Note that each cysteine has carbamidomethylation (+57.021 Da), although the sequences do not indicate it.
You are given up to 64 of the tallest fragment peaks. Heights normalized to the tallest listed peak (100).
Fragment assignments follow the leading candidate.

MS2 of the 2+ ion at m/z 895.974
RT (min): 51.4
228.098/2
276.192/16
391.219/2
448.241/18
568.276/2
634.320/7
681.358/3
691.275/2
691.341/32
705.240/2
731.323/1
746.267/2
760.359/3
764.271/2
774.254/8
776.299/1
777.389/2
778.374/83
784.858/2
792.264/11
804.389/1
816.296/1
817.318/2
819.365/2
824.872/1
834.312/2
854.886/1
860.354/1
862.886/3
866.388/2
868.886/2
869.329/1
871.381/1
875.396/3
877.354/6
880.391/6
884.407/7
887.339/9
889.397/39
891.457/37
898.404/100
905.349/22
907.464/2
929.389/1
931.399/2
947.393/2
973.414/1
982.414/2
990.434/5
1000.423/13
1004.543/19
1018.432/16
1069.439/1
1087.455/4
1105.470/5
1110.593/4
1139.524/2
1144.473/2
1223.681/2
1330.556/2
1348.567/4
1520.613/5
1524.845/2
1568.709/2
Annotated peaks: 1110.593 -> y9; 1223.681 -> y10 +L; 1524.845 -> y13 +STI; 568.276 -> b5; 681.358 -> b6 +L
Candidate sequences:
#1 EHSTILPLLYAQYSR [low, 50%]

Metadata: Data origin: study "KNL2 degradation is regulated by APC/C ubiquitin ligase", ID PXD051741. The sample originates from Arabidopsis thaliana. Experimental condition: extract: IgG bead affinity purification, in-gel tryptic digest. Enzymatic digestion was performed using trypsin. Instrument used: maXis.